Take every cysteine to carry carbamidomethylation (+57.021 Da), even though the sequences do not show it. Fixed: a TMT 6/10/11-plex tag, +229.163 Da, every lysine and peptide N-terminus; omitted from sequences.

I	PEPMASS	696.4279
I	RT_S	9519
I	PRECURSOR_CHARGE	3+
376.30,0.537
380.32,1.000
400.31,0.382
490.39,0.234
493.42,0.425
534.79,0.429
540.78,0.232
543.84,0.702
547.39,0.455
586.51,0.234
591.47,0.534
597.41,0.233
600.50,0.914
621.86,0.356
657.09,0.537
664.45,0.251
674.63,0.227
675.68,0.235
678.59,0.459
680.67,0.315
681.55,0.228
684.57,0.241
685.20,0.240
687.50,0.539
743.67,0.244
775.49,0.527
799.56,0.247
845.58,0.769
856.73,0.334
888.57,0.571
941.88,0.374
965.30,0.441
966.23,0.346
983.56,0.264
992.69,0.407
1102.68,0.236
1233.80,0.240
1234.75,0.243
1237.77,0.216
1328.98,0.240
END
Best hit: KGDILTLLN(-17.03)STNK
Chance of being right: 0.90
Modifications: ammonia loss on N9
Chemical formula: C85[13C]12H166N19[15N]3O27
Calculated monoisotopic mass: 2086.2606 Da
Matched intensity: 48%
Source protein: Spectrin alpha chain, non-erythrocytic 1 (SPTAN1, Q13813)
Location: 990-1002
Organism: Homo sapiens
Measured neutral mass: 2086.262 Da
Peaks accounted for: b3^2 = 380.32; b7^2 = 600.50; b6^2 = 543.84; y6 = 888.57; b8^2 = 657.09; y1 = 376.30; y3 = 591.47; y5 = 775.49; y4 = 678.59; b5^2 = 493.42; b12^2 = 856.73; b11^2 = 799.56; y10 = 1328.98; y8 = 1102.68; y2 = 490.39

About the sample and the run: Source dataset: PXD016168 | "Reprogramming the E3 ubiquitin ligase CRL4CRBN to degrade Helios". Sample: Homo sapiens. Conditions of this sample: run type: fraction series; strain: Jurkat; material: cells; health: T-cell acute lymphoblastic leukemia cell line; time: 4 hours; tmt channels: vehicle (DMSO) x3, ALV1 1 µM, ALV2 1 µM; fraction: 16. Digested with trypsin. Acquisition details: instrument Orbitrap Fusion Lumos, fragmentation CID. Fragment m/z values are accurate only to about 0.5.